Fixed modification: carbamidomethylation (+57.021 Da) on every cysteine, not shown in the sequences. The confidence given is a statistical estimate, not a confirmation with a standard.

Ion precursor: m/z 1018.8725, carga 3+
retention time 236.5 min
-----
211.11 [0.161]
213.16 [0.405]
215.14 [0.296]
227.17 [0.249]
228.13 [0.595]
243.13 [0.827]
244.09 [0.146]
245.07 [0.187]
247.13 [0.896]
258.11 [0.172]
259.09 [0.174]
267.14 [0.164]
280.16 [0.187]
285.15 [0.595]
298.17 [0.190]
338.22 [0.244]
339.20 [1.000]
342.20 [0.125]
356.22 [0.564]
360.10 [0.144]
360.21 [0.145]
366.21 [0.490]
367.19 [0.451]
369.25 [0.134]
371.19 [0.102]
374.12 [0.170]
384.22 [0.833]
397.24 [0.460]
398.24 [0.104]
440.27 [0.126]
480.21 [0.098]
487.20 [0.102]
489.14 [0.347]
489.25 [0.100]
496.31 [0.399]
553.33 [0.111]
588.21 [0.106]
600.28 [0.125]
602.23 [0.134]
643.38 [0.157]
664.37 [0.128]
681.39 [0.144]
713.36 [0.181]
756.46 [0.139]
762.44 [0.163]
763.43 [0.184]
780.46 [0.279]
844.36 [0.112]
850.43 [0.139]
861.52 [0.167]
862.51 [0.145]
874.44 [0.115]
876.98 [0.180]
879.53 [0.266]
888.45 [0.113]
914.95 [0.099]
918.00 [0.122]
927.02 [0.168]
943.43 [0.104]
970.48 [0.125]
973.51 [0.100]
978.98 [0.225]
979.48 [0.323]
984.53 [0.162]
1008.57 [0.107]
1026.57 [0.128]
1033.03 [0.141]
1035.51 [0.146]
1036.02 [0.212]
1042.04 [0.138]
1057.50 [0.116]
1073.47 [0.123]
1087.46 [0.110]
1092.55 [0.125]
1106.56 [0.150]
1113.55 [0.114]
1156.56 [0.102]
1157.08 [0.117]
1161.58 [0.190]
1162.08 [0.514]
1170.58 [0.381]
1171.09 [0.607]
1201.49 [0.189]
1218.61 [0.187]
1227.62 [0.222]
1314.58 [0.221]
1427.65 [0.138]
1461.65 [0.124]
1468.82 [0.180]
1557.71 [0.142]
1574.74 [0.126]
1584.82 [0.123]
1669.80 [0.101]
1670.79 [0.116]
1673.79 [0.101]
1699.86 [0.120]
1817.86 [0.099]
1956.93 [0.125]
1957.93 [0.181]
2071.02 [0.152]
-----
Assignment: QVGVPSLVVFLNKQDQVDDEELLELVE
Confidence: 70%
Alternative assignments: QVGVPSIVVFLNKQDQVDDEELLELVE (25%)
Measured neutral mass: 3053.596 Da
Fragment assignments, taking the likeliest candidate:
b2-NH3	211.11
b2	228.13
y2	247.13
b3-H2O	267.14
internal PSL-H2O	280.16
b3	285.15
internal PSL	298.17
y3-H2O	342.20
internal DDE	360.10
y3	360.21
b4-H2O	366.21
b4-NH3	367.19
internal DEE	374.12
b4	384.22
internal VPSL	397.24
internal DEEL	487.20
internal DDEE	489.14
y4	489.25
internal PSLVV	496.31
internal PSLVVF	643.38
b7-NH3	664.37
b7	681.39
b8-H2O	762.44
b8-NH3	763.43
b8	780.46
b9-H2O	861.52
b9-NH3	862.51
b16++	876.98
b9	879.53
b17-NH3++	918.00
y8	973.51
b10-H2O	1008.57
b19-NH3++	1033.03
b21-H2O++	1161.58
b21-NH3++	1162.08
b21++	1170.58
b21++ 13C	1171.09
b22-NH3++	1218.61
y14	1673.79

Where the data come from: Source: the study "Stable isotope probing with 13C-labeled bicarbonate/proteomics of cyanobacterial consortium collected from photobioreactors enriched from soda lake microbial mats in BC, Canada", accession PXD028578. Species sampled: Phormidium sp. OSCR. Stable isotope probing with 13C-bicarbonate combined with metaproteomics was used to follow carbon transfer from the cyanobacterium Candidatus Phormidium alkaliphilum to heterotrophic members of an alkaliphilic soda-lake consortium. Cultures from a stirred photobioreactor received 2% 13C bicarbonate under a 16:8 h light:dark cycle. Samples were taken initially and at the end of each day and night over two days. Conditions of this sample: material: cell pellet; treatment: 13C-bicarbonate (2% 13C); setting: stirred photobioreactor, 16:8 h light:dark. Digest: trypsin. The spectra come from Q Exactive, and fragmentation was by HCD.